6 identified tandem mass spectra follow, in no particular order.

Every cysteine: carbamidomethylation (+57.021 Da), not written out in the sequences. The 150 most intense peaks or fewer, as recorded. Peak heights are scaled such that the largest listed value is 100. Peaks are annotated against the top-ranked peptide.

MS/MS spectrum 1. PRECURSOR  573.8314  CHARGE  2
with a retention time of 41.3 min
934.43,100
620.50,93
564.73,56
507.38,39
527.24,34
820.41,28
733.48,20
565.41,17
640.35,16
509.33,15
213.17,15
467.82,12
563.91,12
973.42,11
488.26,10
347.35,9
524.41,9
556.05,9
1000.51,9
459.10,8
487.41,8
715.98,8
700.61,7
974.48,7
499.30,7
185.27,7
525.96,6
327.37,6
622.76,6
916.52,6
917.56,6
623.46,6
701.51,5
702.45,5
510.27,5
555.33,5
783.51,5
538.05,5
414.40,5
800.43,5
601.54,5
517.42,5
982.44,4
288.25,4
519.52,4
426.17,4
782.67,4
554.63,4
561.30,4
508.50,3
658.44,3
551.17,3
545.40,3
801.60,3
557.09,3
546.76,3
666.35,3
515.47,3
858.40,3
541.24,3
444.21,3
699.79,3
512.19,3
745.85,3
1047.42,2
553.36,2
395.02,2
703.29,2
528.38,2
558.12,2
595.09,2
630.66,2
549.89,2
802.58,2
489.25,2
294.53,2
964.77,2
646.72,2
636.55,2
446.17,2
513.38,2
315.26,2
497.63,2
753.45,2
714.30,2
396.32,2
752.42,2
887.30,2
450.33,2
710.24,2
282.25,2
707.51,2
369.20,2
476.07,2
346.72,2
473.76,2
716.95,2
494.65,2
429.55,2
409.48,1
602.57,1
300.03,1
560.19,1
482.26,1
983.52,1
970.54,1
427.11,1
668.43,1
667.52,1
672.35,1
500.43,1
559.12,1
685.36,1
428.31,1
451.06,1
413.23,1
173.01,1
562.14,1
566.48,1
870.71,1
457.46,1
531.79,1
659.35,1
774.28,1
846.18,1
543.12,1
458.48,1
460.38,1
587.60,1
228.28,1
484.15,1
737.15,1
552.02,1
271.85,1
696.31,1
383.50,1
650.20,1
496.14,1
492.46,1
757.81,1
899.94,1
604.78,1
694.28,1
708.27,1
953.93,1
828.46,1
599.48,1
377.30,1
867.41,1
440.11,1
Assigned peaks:
185.27	a2
213.17	b2
347.35	y3
467.82	y8++
507.38	y4
508.50	y4 isotope
509.33	b5-H2O
524.41	y9++
527.24	b5
528.38	b5 isotope
564.73	prec-H2O++
620.50	y5
640.35	b6
733.48	y6
800.43	b7
801.60	b7 isotope
820.41	y7
916.52	y8-H2O
934.43	y8
982.44	b9-H2O
1000.51	b9
Putative IDs:
* VLNSLICSLK | 0.99
Mass error: +0.4 ppm
Measured neutral mass: 1145.648 Da

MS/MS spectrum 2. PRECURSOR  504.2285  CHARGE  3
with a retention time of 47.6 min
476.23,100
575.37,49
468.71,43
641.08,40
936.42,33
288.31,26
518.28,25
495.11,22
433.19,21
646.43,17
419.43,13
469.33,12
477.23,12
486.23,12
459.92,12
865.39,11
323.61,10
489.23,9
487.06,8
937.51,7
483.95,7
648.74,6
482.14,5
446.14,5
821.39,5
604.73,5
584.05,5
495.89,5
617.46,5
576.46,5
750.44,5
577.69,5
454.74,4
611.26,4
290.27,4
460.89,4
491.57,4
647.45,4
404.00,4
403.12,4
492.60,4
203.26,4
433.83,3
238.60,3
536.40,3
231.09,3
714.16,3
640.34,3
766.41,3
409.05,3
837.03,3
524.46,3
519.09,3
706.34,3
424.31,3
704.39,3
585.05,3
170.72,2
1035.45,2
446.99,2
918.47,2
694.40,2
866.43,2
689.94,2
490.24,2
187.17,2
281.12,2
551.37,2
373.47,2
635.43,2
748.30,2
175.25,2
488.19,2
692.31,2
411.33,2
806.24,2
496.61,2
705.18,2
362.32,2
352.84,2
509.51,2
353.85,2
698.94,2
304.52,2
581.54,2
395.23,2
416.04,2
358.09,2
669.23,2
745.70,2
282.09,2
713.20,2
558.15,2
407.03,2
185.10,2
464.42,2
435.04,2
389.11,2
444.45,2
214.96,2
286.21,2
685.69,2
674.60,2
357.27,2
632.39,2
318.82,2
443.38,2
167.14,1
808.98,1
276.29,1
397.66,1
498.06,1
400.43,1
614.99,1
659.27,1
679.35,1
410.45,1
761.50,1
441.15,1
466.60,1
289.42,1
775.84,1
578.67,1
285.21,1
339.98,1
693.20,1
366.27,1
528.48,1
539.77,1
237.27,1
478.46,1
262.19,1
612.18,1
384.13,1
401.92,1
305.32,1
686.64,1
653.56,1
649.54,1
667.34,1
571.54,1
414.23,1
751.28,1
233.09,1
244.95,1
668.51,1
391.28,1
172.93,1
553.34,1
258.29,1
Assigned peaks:
175.25	y1
231.09	b2
288.31	y4++
290.27	y2
323.61	y5++
433.19	b7++
459.92	b8-H2O++
468.71	b8++
476.23	y3
477.23	y3 isotope
518.28	b9++
575.37	y4
576.46	y4 isotope
611.26	b10++
641.08	y10++
646.43	y5
647.45	y5 isotope
748.30	b6-H2O
766.41	b6
865.39	b7
866.43	b7 isotope
936.42	b8
937.51	b8 isotope
1035.45	b9
Putative IDs:
* DDPHWDVAVWDR | 0.99
Mass error: -0.0 ppm
Measured neutral mass: 1509.664 Da

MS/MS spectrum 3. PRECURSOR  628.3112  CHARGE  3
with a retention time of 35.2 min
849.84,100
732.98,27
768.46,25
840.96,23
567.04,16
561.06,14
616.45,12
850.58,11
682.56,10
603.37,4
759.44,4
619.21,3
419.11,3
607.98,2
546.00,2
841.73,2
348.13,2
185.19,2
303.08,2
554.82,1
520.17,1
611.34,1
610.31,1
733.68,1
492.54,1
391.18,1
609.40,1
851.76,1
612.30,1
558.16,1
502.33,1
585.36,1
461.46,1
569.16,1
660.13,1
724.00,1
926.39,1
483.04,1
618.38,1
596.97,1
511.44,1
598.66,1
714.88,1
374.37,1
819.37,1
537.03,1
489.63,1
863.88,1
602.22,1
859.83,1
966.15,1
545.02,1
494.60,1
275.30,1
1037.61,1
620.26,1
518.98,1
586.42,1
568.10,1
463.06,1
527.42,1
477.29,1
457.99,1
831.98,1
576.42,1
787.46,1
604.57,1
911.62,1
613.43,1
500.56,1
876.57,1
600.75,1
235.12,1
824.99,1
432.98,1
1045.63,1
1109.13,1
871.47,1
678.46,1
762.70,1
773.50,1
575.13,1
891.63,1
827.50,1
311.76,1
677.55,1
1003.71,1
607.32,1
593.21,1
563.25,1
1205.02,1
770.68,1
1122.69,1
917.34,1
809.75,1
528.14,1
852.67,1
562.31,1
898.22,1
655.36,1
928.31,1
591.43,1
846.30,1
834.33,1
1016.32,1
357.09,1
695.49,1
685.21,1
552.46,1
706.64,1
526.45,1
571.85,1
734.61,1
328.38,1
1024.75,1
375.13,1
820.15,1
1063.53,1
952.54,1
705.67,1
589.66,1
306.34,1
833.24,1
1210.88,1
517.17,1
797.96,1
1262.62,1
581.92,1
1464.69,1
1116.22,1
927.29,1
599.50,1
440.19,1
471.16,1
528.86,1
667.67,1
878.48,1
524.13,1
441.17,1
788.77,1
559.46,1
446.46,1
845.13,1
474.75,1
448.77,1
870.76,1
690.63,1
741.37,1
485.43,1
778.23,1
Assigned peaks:
419.11	b4
546.00	y10++
561.06	y16-H2O+++
567.04	y16+++
682.56	y13++
732.98	y14++
759.44	y15-H2O++
768.46	y15++
840.96	y16-H2O++
849.84	y16++
Putative IDs:
* ALYATTGDSTDYLHGVAK | 0.90
Mass error: +0.5 ppm
Measured neutral mass: 1881.912 Da

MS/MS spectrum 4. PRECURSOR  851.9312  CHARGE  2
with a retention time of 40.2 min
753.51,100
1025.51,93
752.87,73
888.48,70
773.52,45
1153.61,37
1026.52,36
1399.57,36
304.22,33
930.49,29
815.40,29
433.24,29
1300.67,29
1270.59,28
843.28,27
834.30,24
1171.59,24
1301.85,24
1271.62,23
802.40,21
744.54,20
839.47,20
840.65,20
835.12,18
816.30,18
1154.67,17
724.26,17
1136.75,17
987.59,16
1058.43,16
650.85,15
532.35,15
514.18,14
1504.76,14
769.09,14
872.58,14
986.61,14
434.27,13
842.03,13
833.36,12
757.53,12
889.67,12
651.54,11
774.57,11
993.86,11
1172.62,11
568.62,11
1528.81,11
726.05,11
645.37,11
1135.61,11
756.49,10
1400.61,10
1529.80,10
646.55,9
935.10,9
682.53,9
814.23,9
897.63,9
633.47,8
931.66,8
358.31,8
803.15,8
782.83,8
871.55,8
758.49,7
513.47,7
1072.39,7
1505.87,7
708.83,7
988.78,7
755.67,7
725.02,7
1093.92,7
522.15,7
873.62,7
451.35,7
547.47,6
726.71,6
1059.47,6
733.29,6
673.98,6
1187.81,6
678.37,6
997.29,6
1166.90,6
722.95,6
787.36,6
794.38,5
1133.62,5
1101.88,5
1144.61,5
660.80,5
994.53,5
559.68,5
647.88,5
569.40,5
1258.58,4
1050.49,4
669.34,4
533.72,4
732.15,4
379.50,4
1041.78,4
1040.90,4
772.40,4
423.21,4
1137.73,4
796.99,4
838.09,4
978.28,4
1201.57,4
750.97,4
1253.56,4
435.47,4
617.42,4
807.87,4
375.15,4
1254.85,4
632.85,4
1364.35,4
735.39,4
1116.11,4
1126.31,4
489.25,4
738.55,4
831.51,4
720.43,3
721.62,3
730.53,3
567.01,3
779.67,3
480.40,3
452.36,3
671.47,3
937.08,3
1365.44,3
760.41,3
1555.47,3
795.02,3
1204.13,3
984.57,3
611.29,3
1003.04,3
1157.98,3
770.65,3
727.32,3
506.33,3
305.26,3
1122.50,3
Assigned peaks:
304.22	y2
433.24	y3
532.35	y4 or b5-H2O
645.37	y5
650.85	y10++
678.37	b6
752.87	y12++
773.52	y6
774.57	y6 isotope
802.40	y13++
815.40	b7
816.30	b7 isotope
888.48	y7
889.67	y7 isotope
930.49	b8
931.66	b8 isotope
1025.51	y8
1026.52	y8 isotope
1058.43	b9
1059.47	b9 isotope
1135.61	y9-H2O
1153.61	y9
1154.67	y9 isotope
1171.59	b10
1172.62	b10 isotope
1270.59	b11
1271.62	b11 isotope
1300.67	y10
1301.85	y10 isotope
1399.57	b12
1400.61	b12 isotope
1504.76	y12
1505.87	y12 isotope
1528.81	b13
1529.80	b13 isotope
Putative IDs:
* VVGFFQHDQLVEER | 0.99
Mass error: +0.2 ppm
Measured neutral mass: 1701.848 Da

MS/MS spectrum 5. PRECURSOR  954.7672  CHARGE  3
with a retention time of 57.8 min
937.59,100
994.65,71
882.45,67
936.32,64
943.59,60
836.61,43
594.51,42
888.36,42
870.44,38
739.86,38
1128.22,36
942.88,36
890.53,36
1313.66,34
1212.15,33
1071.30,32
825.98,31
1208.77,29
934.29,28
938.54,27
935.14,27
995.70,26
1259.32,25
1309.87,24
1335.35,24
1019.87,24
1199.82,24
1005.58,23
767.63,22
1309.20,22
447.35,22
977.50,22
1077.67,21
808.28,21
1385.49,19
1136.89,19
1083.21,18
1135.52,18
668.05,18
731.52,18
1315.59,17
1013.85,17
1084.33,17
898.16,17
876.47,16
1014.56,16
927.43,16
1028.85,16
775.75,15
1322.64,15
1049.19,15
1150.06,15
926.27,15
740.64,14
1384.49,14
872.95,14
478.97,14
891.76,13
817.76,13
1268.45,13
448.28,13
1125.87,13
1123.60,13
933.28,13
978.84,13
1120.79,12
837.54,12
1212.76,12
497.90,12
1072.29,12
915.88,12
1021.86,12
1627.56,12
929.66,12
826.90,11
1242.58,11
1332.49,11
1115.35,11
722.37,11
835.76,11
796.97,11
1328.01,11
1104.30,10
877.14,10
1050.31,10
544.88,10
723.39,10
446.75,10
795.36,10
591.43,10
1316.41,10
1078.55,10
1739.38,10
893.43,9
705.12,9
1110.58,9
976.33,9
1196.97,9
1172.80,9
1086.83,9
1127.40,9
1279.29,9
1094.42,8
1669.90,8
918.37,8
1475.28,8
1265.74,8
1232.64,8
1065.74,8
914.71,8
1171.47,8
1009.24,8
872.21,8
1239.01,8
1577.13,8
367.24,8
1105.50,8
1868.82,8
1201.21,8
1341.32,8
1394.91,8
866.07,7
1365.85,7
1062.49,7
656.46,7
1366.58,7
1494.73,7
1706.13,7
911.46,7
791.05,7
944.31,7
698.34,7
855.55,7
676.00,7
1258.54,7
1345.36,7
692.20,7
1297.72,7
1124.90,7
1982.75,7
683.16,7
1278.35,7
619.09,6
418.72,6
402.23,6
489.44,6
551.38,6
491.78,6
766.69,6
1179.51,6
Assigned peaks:
447.35	y4
497.90	y10++
591.43	b5
594.51	y5
619.09	y12++
676.00	y13++
722.37	y7
739.86	y14++
766.69	y15-H2O++
775.75	y15++
825.98	y16++
836.61	y8
837.54	y8 isotope
870.44	b15++
890.53	y17++
926.27	b16-H2O++
936.32	b8
937.59	y9
938.54	y9 isotope
994.65	y10
995.70	y10 isotope
1028.85	y19++
1071.30	b19++
1123.60	y11
1136.89	y21++
1199.82	b22-H2O++
1201.21	y22-H2O++
1208.77	b22++
1212.76	b10
1265.74	b23++
1309.20	b24++
1313.66	b11
1366.58	b12-H2O
1494.73	b13-H2O
1868.82	b16
Putative IDs:
* SLQDFTDEFETAQNLEGTNGAFNSAR | 0.99
Mass error: +2.0 ppm
Measured neutral mass: 2861.280 Da

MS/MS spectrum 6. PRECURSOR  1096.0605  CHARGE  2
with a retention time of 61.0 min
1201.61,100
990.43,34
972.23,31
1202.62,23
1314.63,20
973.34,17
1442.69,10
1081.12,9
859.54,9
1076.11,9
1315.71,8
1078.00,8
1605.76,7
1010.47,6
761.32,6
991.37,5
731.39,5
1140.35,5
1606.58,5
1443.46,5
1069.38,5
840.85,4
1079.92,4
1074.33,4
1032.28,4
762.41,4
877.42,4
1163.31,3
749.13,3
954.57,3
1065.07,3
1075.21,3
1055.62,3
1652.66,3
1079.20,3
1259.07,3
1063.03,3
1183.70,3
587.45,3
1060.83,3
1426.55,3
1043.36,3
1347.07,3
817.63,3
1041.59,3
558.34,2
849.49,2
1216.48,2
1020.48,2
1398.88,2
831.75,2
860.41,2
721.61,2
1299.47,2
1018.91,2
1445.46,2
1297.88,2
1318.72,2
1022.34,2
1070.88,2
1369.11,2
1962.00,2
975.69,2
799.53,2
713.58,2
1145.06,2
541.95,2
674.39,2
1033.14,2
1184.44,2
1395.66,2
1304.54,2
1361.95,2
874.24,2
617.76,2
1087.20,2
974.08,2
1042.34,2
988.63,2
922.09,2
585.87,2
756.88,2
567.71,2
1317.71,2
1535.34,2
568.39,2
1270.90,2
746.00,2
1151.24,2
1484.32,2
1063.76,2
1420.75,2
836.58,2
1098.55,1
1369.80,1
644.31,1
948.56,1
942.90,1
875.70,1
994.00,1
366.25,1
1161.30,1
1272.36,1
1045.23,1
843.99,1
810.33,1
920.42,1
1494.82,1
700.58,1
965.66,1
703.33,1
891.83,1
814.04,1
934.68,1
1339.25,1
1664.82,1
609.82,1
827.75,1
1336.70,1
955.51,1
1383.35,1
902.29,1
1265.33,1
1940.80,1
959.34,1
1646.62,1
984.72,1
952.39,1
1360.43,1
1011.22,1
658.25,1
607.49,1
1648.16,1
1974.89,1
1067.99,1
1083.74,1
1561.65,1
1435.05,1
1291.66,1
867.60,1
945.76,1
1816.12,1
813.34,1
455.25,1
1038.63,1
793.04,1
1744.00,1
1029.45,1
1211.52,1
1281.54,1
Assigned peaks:
558.34	a7
731.39	b8-H2O
749.13	b8
761.32	y7
849.49	a9
877.42	b9
990.43	b10
991.37	b10 isotope
1069.38	b11-H2O
1183.70	y11-H2O
1201.61	y11
1202.62	y11 isotope
1216.48	b12
1299.47	b13-H2O
1314.63	y12
1315.71	y12 isotope
1442.69	y13
1605.76	y14
1606.58	y14 isotope
Putative IDs:
* AGGTADLYQIPETLSEDVLAK | 0.99
Mass error: +0.4 ppm
Measured neutral mass: 2190.106 Da

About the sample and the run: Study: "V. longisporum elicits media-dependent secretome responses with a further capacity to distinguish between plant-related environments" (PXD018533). In terms of species, the sample is from Verticillium longisporum. Recorded for this sample: strain: Vl43; material: culture supernatant (exoproteome); medium: simulated xylem medium; time: 4 days in test medium after 4 days pre-culture. enzyme=trypsin. The spectra come from LTQ Orbitrap Velos, and fragmentation was by CID. Fragment masses are of low resolution, good to about 0.5 m/z.